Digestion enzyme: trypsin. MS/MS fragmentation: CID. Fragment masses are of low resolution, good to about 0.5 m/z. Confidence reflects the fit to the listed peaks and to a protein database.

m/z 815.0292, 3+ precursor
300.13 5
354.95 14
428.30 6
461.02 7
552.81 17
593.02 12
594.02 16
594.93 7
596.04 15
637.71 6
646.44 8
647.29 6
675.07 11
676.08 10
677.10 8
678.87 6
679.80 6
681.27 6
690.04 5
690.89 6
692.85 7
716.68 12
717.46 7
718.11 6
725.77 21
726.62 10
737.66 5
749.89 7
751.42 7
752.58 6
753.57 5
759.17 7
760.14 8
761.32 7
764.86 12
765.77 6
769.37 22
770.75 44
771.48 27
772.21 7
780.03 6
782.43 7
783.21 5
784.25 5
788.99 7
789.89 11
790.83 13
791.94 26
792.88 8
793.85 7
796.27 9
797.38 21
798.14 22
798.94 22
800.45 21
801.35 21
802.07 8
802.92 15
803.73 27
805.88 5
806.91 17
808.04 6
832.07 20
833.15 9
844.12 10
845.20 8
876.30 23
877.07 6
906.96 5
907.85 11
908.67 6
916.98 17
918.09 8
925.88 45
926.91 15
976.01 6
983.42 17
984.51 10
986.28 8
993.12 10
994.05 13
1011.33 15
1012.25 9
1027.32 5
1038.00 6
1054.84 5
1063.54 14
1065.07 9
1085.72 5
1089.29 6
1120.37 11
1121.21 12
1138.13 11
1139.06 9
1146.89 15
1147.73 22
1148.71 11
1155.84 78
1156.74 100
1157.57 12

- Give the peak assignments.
  b9²⁺ = 552.81, y5 = 593.02, b13²⁺ = 725.77, b14²⁺ = 769.37, b16²⁺ = 876.30, b17²⁺ = 925.88, b18²⁺ = 983.42, y18²⁺ = 986.28, b19²⁺ or y20-H2O²⁺ = 1063.54, b21²⁺ = 1155.84

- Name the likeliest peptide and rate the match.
  WLATDKEPYSTSASVDVDC[Carbamidomethyl]NAN
Estimated probability: 99%
Other possibilities: nothing close

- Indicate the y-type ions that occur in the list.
  y5 and y18.

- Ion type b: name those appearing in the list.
  b9, b13, b14, b16, b17, b18 and b21.

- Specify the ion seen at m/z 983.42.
  The ion observed at m/z 983.42 is b18²⁺. It represents the first 18 residues (WLATDKEPYSTSASVDVD), charge 2+.